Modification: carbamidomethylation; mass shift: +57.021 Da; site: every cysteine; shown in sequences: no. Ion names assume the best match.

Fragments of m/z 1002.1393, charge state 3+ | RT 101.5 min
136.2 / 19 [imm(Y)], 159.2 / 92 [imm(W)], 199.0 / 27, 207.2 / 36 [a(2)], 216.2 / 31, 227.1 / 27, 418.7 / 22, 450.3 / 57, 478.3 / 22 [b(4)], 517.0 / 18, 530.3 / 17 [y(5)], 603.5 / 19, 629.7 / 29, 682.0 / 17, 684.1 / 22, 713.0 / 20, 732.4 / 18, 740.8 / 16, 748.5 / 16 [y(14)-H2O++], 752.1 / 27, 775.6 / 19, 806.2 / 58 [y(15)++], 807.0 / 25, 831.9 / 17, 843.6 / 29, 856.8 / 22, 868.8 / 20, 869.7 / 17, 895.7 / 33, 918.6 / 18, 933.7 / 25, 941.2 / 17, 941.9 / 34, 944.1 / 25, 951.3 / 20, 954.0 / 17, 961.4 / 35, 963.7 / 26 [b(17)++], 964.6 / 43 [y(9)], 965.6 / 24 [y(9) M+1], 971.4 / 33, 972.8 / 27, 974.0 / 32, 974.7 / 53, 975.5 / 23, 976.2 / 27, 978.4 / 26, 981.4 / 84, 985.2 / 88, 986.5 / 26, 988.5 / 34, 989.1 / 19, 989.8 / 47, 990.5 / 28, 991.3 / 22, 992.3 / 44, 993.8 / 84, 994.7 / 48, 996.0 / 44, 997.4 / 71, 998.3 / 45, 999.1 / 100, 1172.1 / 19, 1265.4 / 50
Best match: AYGWPEDSEFLVPDGVYDTFADGIGKR - low
Neutral mass: 3003.396 Da

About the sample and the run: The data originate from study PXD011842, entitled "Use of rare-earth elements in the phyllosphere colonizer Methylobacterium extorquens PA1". The biological material was derived from Methylorubrum extorquens PA1. The sample: strain: PA1; material: bacterial cells; setting: in planta (Arabidopsis thaliana phyllosphere). The proteins underwent trypsin digestion. Peptides were fragmented with HCD and the spectra were recorded on Orbitrap Fusion. Fragments were measured at unit resolution, so match them within 0.5 m/z.